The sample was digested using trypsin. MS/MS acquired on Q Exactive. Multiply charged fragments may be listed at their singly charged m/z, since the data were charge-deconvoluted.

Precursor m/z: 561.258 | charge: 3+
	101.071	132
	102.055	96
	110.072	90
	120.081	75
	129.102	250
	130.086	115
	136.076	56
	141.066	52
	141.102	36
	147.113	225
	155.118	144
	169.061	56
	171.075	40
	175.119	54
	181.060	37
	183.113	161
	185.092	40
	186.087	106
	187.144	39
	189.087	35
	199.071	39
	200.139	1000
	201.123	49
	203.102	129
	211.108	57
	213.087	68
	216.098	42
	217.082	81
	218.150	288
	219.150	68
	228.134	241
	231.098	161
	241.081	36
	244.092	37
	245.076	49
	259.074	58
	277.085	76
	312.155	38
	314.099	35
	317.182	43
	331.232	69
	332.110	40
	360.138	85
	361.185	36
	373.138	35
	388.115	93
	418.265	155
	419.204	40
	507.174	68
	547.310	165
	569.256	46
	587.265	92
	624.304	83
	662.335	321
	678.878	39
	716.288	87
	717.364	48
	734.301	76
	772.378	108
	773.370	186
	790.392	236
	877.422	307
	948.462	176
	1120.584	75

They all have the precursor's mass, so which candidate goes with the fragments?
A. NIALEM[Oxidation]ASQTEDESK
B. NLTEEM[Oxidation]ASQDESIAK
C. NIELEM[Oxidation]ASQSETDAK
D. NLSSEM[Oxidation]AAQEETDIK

NLTEEM[Oxidation]ASQDESIAK, candidate B. b and y ion matches: 2 for A, 12 for B, 3 for C and 2 for D.

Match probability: 0.99
Marked peaks: a2 (200.139), y6 (662.335), y8 (877.422), y2 (218.150), y1-H2O (129.102), b2 (228.134), y7 (790.392), y1 (147.113), y7-NH3 (773.370), y9 (948.462), y5 (547.310), int. TE (231.098), y4 (418.265), immonium Q (101.071), int. TE-CO (203.102), y1-NH3 (130.086), y7-H2O (772.378), immonium E (102.055), b5 (587.265), b6-H2O (716.288), int. TEE (360.138), int. ES (217.082), int. EM[Oxidation] (277.085), b6 (734.301), y3 (331.232), int. TEEM[Oxidation] (507.174), int. TE-H2O (213.087), int. EM[Oxidation]-H2O (259.074), b2-NH3 (211.108), y2-NH3 (201.123), int. DE (245.076), b5-H2O (569.256), int. SQ (216.098), int. DES (332.110), int. ES-H2O (199.071), b3-NH3 (312.155), int. QD (244.092), int. ES-CO (189.087), int. DES-H2O (314.099)